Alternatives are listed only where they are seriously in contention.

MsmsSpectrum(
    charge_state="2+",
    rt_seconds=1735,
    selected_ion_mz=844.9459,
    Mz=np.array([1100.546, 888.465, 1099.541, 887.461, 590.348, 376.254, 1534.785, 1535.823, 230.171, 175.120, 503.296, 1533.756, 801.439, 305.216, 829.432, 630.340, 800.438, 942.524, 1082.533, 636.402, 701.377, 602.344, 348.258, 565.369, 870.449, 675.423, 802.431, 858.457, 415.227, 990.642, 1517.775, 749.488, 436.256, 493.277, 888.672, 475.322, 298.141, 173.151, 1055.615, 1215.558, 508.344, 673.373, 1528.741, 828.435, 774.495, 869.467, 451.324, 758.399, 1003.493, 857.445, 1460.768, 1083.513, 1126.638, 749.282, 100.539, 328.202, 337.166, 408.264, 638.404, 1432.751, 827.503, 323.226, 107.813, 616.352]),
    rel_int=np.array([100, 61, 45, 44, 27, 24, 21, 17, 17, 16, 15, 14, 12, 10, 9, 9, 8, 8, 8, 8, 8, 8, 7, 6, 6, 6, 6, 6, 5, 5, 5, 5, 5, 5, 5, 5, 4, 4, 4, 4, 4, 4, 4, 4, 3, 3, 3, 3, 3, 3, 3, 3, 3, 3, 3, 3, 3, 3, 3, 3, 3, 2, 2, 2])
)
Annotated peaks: 175.120 (y1) | 298.141 (int(PAE)) | 305.216 (intact tag) | 328.202 (y3-NH3) | 348.258 (a1) | 376.254 (b1) | 415.227 (y4-NH3) | 475.322 (b2) | 503.296 (y5) | 590.348 (b3) | 802.431 (b5) | 887.461 (y9) | 1099.541 (y11)
Candidate: (+304.21)-AVDPDSPAEASGLR
Posterior probability: 0.99
Precursor error: +4.2 ppm
From protein: Na(+)/H(+) exchange regulatory cofactor NHE-RF1 (Nherf1, P70441)
Measured neutral mass: 1687.877 Da
Residues the ladder does not order: P4-D5, S6-E9, A10-L13

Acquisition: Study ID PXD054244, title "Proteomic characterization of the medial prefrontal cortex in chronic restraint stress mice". The sample was sourced from Mus musculus. The sample: material: medial prefrontal cortex. Protein cleavage by trypsin. Measured on Orbitrap Fusion Lumos.